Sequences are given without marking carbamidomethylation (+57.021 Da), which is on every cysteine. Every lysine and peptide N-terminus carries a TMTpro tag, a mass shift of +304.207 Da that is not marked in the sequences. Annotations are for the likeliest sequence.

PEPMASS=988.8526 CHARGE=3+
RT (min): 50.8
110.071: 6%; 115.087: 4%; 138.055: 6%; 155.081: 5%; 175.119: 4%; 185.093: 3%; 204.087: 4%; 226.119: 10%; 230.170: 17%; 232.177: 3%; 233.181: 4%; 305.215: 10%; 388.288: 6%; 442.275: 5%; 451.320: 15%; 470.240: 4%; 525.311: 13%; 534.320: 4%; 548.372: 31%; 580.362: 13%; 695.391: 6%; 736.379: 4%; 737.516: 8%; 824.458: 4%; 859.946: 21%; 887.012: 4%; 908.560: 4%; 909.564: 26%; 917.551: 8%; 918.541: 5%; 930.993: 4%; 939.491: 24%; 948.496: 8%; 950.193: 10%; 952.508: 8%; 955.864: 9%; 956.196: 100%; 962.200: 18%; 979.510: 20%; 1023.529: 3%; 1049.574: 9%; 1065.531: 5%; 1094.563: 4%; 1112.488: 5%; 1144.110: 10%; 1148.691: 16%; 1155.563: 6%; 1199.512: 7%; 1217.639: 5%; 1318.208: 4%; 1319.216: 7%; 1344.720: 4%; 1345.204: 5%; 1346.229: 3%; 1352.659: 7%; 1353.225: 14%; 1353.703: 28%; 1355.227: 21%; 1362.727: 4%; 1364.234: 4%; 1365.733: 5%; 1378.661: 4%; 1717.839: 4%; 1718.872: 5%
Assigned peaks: y1 +K (451.320), y2 +E (580.362), y3 +D (695.391), y7 (1023.529), y8 +A (1094.563), y10 +EE (1352.659), y13 +PLR (1718.872), y13 2+ (859.946), b1 +K (737.516), b3 +GD (909.564), y16-H3PO4 2+ (979.510), y18-H3PO4 2+ (1065.531), b6-H3PO4 (1148.691), b11-H3PO4 2+ (887.012), b17-H3PO4 2+ (1144.110), prec-H3PO4 3+ (956.196), intact tag (305.215)
Suggested sequence: KGDGIS(ph)PLREEAAGAEDEK
Certainty: 99%
Alternatives: none in contention
Modified residues: phosphorylation on S6
Precursor mass error: -2.1 ppm
Share of listed intensity explained: 43%
Bond coverage: 9 of 18
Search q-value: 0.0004
Source protein: Calmodulin-regulated spectrin-associated protein 2 (CAMSAP2, Q08AD1)
Species: Homo sapiens
Measured neutral mass: 2963.536 Da
Order not shown by the fragments: G2-D3, G4-S6, P7-R9, A13-E16

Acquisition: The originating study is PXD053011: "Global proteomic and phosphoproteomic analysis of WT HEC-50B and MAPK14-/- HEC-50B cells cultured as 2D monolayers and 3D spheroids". Organism: Homo sapiens. enzyme=trypsin. Fragmentation was carried out by HCD, with Orbitrap Exploris 480 as the instrument.